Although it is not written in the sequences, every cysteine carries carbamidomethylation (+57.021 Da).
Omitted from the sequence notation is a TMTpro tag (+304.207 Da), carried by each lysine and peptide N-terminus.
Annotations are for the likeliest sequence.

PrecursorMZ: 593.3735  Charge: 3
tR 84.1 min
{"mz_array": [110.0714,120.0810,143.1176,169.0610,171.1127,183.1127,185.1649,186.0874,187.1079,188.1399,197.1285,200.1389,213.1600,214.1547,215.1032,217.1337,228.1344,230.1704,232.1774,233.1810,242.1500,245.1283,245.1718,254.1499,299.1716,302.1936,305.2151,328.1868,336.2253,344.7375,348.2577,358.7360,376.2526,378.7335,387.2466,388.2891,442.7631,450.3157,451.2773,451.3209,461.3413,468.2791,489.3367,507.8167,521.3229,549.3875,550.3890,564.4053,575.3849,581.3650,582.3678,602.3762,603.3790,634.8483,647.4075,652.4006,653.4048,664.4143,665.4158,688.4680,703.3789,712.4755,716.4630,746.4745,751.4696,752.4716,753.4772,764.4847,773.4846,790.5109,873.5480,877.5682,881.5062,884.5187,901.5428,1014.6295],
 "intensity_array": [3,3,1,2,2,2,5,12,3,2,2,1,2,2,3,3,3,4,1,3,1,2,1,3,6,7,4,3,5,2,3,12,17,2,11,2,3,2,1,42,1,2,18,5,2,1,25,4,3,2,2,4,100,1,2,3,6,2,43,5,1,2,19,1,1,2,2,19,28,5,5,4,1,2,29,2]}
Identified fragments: 451.32 = y1, 550.39 = y2, 665.42 = y3, 764.48 = y4, 877.57 = y5, 376.25 = b1, 489.34 = b2, 603.38 = b3, 716.46 = b4, 773.48 = b5, 901.54 = b6, 1014.63 = b7, 647.41 = y3-18, 746.47 = y4-18, 884.52 = b6-17, 348.26 = a1, 461.34 = a2, 575.38 = a3, 688.47 = a4, 873.55 = a6, 143.12 = internal IG-28, 171.11 = internal IG, 185.16 = internal LV-28, 186.09 = internal GQ, 187.11 = internal VD-28, 200.14 = internal IN-28, 213.16 = internal LV, 214.15 = internal QL-28, 215.10 = internal VD, 228.13 = internal IN, 242.15 = internal QL, 299.17 = internal IGQ, 328.19 = internal LVD, 305.22 = cleaved tag
Possible peptides:
* AINIGQLVDVK - 99%
Mods: only the fixed ones
Matched intensity: 77%
Organism: Homo sapiens
Measured neutral mass: 1777.099 Da

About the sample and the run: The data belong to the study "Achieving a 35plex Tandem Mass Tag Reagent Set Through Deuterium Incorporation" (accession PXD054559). Sample species: Homo sapiens. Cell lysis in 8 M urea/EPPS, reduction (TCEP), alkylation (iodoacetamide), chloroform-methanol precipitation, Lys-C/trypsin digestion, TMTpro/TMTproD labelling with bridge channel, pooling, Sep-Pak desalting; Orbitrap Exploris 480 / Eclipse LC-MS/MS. Recorded for this sample: material: cells. Proteins were cut into peptides with trypsin. Fragmentation type: HCD.